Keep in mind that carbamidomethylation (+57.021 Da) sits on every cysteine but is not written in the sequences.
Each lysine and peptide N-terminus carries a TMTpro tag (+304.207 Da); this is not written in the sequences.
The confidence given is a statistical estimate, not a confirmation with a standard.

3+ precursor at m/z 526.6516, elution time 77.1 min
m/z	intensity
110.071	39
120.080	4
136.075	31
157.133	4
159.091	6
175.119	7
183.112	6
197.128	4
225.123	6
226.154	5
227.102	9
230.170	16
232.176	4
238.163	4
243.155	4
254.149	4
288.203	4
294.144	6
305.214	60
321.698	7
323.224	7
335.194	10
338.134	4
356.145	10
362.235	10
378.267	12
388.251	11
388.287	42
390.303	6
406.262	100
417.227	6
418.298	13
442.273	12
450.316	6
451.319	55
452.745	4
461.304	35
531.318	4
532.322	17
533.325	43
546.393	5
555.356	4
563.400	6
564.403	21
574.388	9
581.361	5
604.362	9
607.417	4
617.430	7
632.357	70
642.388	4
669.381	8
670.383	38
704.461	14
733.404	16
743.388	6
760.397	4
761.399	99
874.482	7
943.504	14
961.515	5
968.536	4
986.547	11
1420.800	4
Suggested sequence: none found
Observed mass: 1576.933 Da

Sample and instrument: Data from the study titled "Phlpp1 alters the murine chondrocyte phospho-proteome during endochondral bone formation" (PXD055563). The biological material was derived from Mus musculus. Conditions of this sample: material: chondrocytes; extract: total protein (unenriched); fraction: 01. Digestion enzyme: trypsin. The spectra were recorded on Orbitrap Fusion Lumos.